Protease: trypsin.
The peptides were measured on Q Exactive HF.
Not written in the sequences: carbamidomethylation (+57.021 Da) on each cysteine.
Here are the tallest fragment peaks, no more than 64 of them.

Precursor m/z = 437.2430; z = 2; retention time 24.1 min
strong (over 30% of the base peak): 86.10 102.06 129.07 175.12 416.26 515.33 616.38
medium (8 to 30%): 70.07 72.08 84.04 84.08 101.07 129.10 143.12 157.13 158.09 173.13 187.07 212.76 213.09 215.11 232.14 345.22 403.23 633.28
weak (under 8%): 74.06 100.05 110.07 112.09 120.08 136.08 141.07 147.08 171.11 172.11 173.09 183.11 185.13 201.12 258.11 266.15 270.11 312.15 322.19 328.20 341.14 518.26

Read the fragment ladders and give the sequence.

The uncharged mass of the precursor at m/z 437.2430 (2+) is 872.471 Da.

y series, C-terminal residue first, counted from water plus a proton (19.018):
y1 175.12: +156.10 = R
y2 232.14: +57.02 = G
y3 345.22: +113.08 = L/I
y4 416.26: +71.04 = A
y5 515.33: +99.07 = V
y6 616.38: +101.05 = T
From the last y ion to the whole peptide (MH+): 257.10 = possibly A + W, or C(+57.02) + P, or E + Q

b ladder as read from the N-terminus, with a proton (1.007) as the base:
b? 129.07: +128.06 = possibly Q, or A + G
b? 258.11: +129.04 = E

Combined: (128.06 Da)ETVALGR. These steps give only the mass of each gap. Any L could be I.

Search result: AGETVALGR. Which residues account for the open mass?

128.06: AG, 128.059 by calculation
Peptide mass: 872.472 Da (calculated).

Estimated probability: 0.99
Ion assignments: 175.12 [y1], 232.14 [y2], 345.22 [y3], 416.26 [y4], 515.33 [y5], 616.38 [y6], 129.07 [b2], 258.11 [b3], 158.09 [y1-NH3], 215.11 [y2-NH3], 328.20 [y3-NH3], 341.14 [b4-H2O], 101.07 [a2], 143.12 [internal VA-CO], 157.13 [internal AL-CO], 171.11 [internal VA], 173.13 [internal TV-CO], 183.11 [internal TV-H2O], 185.13 [internal AL], 187.07 [internal GE], 201.12 [internal TV], 72.08 [Imm-V], 74.06 [Imm-T], 84.04 [Imm-E-H2O], 86.10 [Imm-L/I], 102.06 [Imm-E], 112.09 [Imm-R-NH3]